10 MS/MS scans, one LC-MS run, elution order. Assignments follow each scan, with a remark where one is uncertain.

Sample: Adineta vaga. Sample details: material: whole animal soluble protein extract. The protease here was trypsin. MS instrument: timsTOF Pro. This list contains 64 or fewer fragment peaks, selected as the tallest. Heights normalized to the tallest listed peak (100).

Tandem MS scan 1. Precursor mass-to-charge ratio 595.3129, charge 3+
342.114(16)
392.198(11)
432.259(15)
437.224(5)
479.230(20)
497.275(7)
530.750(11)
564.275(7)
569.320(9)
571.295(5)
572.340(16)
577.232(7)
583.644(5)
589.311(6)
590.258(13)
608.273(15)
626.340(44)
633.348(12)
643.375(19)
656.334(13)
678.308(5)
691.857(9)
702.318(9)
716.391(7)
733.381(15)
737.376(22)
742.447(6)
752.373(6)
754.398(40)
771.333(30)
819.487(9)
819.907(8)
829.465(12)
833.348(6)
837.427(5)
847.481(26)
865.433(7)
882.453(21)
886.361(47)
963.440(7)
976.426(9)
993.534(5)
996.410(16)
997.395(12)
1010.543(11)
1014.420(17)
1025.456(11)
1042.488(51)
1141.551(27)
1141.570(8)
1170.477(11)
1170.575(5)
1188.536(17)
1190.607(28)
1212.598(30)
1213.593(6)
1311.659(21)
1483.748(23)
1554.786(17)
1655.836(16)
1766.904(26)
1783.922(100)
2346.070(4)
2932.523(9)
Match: KTATAVAVC[Carbamidomethyl]QQGHGSIR (almost certain, 99%)
Chemical formula: C73H126N26O24S; Cleavages seen: 13 of 16
Peak labels:
y4: 432.259
y5: 569.320
b11-NH3²⁺: 571.295
b6: 572.340
prec-H2O³⁺: 589.311
y6: 626.340
b7: 643.375
y12²⁺: 656.334
y13²⁺: 691.857
y14-H2O²⁺: 733.381
y7-NH3: 737.376
b8: 742.447
y7: 754.398
y16-NH3²⁺: 819.907
y8-NH3: 865.433
y8: 882.453
y9-NH3: 1025.456
y9: 1042.488
y10: 1141.551
b11-NH3: 1141.570
y11: 1212.598
y11 isotope: 1213.593
y12: 1311.659
y14: 1483.748
y15: 1554.786
y16: 1655.836
prec: 1783.922

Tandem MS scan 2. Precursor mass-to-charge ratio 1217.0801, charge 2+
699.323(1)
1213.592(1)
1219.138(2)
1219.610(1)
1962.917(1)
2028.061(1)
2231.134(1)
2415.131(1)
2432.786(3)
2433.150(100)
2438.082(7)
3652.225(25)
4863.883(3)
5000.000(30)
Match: ILEDKDC[Carbamidomethyl]ENIYELVYHSHR (about even, 60%)
Peak labels:
y5: 699.323
y15: 1962.917
prec: 2433.150

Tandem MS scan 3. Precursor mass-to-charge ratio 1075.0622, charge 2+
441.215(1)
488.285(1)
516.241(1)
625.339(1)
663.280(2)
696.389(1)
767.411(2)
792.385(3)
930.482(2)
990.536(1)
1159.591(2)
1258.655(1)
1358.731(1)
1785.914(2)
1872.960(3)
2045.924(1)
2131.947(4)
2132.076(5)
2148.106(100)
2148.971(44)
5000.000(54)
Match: YLSSNNIVVQTYAAHAIER (highly likely, 90%)
Chemical formula: C95H149N27O30; Cleavages seen: 10 of 18
Peak labels:
y4: 488.285
y5: 625.339
y6: 696.389
y7: 767.411
b7: 792.385
y8: 930.482
b9: 990.536
y10: 1159.591
y11: 1258.655
y16: 1785.914
y17: 1872.960

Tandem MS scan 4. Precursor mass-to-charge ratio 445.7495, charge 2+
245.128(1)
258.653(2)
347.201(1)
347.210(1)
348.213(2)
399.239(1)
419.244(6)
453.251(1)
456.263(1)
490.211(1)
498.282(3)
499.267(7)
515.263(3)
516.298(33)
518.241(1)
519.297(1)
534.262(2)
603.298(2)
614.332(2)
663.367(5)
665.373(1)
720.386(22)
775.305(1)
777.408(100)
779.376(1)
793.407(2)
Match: LNFPMIR (almost certain, 99%)
Chemical formula: C41H67N11O9S; Cleavages seen: 5 of 6
Peak labels:
internal FP: 245.128
y4²⁺: 258.653
a3: 347.210
y3: 419.244
internal NFPM: 490.211
y4-NH3: 499.267
y4: 516.298
b5: 603.298
y5: 663.367
y6: 777.408

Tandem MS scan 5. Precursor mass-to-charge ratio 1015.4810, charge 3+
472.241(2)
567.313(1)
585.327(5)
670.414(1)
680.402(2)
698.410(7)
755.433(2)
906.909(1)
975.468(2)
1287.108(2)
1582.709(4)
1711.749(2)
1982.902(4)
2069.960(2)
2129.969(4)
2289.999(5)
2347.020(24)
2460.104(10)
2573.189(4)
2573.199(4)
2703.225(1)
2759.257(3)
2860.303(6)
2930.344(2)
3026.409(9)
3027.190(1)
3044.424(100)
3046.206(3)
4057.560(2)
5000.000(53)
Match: LATGELIGC[Carbamidomethyl]FGLTEPNHGSDPGSMQTRAK (highly likely, 90%)
Chemical formula: C128H206N38O44S2; Cleavages seen: 12 of 28
Peak labels:
b5: 472.241
b6-H2O: 567.313
b6: 585.327
b7-H2O: 680.402
b7: 698.410
b8: 755.433
y17²⁺: 906.909
y24²⁺: 1287.108
y15: 1582.709
y16: 1711.749
y19: 1982.902
b20: 2069.960
y20: 2129.969
y21: 2289.999
y22: 2347.020
y23: 2460.104
y24: 2573.199
y26: 2759.257
y27: 2860.303
prec: 3044.424

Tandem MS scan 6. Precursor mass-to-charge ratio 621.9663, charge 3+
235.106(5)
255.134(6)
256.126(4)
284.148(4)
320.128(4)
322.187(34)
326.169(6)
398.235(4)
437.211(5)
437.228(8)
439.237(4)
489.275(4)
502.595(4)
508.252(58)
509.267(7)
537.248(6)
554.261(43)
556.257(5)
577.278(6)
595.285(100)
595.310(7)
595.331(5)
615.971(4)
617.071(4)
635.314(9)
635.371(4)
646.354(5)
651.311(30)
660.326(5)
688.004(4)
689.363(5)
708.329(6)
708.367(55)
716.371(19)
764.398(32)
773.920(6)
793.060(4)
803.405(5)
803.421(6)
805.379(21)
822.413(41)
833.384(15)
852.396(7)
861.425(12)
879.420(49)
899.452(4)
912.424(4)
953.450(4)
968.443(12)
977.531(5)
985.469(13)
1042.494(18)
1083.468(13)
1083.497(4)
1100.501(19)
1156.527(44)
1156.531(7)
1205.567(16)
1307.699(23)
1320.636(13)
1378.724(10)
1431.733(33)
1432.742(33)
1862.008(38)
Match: KYFDPLDYNLSADFR (almost certain, 99%)
Chemical formula: C87H122N20O26; Cleavages seen: 11 of 14
Peak labels:
y2: 322.187
internal DPL: 326.169
y3: 437.211
b3: 439.237
y4: 508.252
b4: 554.261
y5-H2O: 577.278
y5: 595.285
prec-H2O³⁺: 615.971
b10²⁺: 635.314
b5: 651.311
y6: 708.367
b6: 764.398
y7-NH3: 805.379
y7: 822.413
b7-H2O: 861.425
b7: 879.420
y8-NH3: 968.443
y8: 985.469
b8: 1042.494
y9-NH3: 1083.468
y9: 1100.501
b9: 1156.531

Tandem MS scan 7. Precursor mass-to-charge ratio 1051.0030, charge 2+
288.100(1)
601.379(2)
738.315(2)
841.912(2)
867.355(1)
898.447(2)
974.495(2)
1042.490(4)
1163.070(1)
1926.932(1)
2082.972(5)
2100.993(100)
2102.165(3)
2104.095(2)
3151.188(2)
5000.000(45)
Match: SSMIGFDELFEEDRIQGK (highly likely, 90%)
Chemical formula: C91H141N23O32S; Cleavages seen: 7 of 17
Peak labels:
b3-H2O: 288.100
y5: 601.379
b7: 738.315
y14²⁺: 841.912
b8: 867.355
y15²⁺: 898.447
y8: 974.495
prec-NH3²⁺: 1042.490
y16: 1926.932
prec: 2100.993

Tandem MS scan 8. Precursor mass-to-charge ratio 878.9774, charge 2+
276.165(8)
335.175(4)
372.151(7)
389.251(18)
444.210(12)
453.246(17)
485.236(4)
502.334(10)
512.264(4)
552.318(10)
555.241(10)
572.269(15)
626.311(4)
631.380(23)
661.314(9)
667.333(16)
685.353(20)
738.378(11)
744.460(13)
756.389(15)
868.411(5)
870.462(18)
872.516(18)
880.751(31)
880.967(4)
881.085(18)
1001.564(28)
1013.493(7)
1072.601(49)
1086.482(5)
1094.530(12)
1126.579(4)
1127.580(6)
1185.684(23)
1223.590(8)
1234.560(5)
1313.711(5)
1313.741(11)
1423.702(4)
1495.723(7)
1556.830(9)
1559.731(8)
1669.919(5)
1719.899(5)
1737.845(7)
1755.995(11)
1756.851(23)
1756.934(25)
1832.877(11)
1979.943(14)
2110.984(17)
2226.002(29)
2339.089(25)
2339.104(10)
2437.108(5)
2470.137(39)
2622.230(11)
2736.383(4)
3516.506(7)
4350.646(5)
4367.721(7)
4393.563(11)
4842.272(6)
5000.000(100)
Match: SLNEQLAEQIEIITR (almost certain, 99%)
Chemical formula: C75H129N21O27; Cleavages seen: 12 of 14
Peak labels:
y2: 276.165
internal NEQ: 372.151
y3: 389.251
b4: 444.210
internal LNEQ: 485.236
y4: 502.334
b5-NH3: 555.241
b5: 572.269
y5: 631.380
b6-H2O: 667.333
b6: 685.353
b7-H2O: 738.378
y6: 744.460
b7: 756.389
b8-NH3: 868.411
prec-NH3²⁺: 870.462
y7: 872.516
y8: 1001.564
b9: 1013.493
y9: 1072.601
b10: 1126.579
b10 isotope: 1127.580
y10: 1185.684
y11: 1313.741
y13: 1556.830
y14: 1669.919

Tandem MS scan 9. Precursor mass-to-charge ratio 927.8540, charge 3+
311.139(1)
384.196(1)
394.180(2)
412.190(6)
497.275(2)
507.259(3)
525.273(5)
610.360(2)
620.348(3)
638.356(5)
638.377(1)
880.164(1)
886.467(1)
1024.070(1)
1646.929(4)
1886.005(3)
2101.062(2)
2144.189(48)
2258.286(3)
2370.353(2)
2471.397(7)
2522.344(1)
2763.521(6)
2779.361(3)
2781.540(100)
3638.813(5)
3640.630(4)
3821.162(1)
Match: FYTLIPHDFGLARPPLLDNVELIK (highly likely, 90%)
Chemical formula: C133H205N31O34; Cleavages seen: 6 of 23
Peak labels:
b2: 311.139
a3: 384.196
b3-H2O: 394.180
b3: 412.190
a4: 497.275
b4-H2O: 507.259
b4: 525.273
a5: 610.360
b5-H2O: 620.348
b5: 638.356
y18²⁺: 1024.070
y19: 2144.189
y21: 2370.353
y22: 2471.397
b22: 2522.344
prec: 2781.540

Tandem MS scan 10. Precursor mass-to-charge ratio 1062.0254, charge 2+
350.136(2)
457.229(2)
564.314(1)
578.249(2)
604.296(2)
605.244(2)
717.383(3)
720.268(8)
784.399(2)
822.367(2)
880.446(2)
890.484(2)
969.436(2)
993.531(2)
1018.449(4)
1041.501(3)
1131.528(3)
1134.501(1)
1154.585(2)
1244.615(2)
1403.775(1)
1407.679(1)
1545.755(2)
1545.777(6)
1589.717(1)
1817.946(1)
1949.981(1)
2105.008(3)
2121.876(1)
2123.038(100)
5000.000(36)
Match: GYELDPFFIEQGYELFR (highly likely, 90%)
Chemical formula: C102H139N21O29; Cleavages seen: 7 of 16
Peak labels:
b3: 350.136
y4: 564.314
b5: 578.249
y6: 784.399
b7: 822.367
b8: 969.436
y8: 1041.501
y9: 1154.585
y12: 1545.777